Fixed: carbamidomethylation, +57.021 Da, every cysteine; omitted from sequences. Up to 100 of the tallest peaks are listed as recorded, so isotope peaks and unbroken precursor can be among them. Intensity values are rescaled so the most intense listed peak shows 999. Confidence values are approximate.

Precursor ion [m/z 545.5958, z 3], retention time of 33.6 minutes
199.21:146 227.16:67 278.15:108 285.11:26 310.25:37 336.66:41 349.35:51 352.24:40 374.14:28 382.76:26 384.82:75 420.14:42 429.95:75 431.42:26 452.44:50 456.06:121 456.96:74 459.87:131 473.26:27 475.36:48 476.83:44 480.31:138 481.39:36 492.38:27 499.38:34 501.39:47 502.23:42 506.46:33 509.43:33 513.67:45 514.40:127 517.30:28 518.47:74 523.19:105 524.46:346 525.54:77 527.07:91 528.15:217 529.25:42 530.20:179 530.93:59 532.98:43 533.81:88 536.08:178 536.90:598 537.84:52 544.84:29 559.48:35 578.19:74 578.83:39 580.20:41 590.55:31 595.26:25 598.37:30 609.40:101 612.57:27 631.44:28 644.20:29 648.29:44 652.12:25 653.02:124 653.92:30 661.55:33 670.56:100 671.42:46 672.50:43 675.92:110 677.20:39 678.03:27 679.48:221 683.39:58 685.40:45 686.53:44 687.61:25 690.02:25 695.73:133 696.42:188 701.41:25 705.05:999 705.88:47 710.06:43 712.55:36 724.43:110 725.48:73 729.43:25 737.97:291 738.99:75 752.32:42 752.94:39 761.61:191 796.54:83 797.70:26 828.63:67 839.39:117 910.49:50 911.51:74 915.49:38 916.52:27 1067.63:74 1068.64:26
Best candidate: LLLHTFADDESDMK - very strong, 99%
Elemental formula: C71H111N17O25S
Monoisotopic mass: 1633.7658 Da
Mass error: -0.1 ppm
Share of listed intensity explained: 32%
Bonds covered: 8 of 13
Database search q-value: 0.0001
Species: Trypanosoma brucei
Observed mass: 1633.766 Da
Order not fixed by the main ion series: L3-F6, S11-D12, M13-K14
Peak annotations: 199.21 a2, 227.16 b2, 278.15 y2, 456.06 y8++, 480.31 y4, 481.39 y4 isotope, 609.40 y5, 670.56 b12-H2O++, 679.48 b12++, 705.05 y12++, 724.43 y6, 761.61 y13++, 796.54 b7, 797.70 b7 isotope, 839.39 y7, 910.49 y8, 911.51 b8

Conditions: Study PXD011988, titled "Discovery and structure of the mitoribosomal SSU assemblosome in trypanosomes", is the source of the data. Sample from Trypanosoma brucei brucei TREU927. Reduction (TCEP), alkylation (iodoacetamide), Lys-C and trypsin digestion, Sep-Pak tC18 cleanup; LC-MS/MS on LTQ Orbitrap Elite, 120,000 resolution MS1, ion trap fragmentation. Conditions of this sample: strain: TREU927; material: affinity-purified mitoribosomal small subunit assembly intermediate. Digestion enzyme: trypsin. The instrument in this experiment was LTQ Orbitrap Elite. Fragment m/z values are accurate only to about 0.5.